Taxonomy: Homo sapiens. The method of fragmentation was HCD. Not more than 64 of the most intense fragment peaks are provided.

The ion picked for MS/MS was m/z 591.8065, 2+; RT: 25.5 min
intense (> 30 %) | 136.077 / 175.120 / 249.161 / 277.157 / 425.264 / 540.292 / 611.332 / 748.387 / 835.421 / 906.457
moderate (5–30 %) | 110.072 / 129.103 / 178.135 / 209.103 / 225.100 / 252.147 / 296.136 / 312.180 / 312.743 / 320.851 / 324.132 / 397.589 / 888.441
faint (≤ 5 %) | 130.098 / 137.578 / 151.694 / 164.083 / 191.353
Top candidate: LYASHADLHR (confidence 0.99)
Modifications: none
Calculated monoisotopic mass: 1181.5942 Da
Source protein: Ectonucleoside triphosphate diphosphohydrolase 4 (ENTPD4, Q9Y227)
Protein's organism: Homo sapiens
Observed mass: 1181.598 Da
Peak labels:
110.072  immonium H
136.077  immonium Y
175.120  y1
209.103  int(HA)
225.100  int(SH)
249.161  a2
277.157  b2
296.136  int(ASH)
312.180  y2
324.132  int(HAD)
425.264  y3
540.292  y4
611.332  y5
748.387  y6
835.421  y7
888.441  y8-H2O
906.457  y8